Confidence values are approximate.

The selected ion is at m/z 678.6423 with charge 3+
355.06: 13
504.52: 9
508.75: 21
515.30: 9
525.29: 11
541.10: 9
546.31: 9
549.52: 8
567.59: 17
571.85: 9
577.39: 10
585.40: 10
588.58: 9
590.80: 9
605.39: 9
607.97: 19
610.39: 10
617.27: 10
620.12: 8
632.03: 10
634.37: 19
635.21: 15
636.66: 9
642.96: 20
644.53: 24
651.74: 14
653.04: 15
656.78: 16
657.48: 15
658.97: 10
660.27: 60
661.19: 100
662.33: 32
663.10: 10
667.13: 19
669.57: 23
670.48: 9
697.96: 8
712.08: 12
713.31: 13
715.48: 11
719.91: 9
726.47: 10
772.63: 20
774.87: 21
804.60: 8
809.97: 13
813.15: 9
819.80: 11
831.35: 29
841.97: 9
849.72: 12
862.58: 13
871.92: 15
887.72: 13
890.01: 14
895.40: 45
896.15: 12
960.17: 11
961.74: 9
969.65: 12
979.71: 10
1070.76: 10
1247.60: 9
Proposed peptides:
  EMTENGASSDYYAQLLNK - probable, 90%
Modifications: none | Molecular formula: C86H132N22O33S | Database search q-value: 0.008 | Organism: Butyrivibrio fibrisolvens | Observed mass: 2032.905 Da | Order not fixed by the main ion series: E1-E4, G6-S8, S9-K18
Annotation: 605.39 = b5 | 607.97 = y10++ | 715.48 = y13++ | 772.63 = y14++ | 887.72 = y16++ or b16++

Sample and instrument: Cleaved with trypsin. Ions fragmented via CID. Fragment tolerance: 0.5 m/z.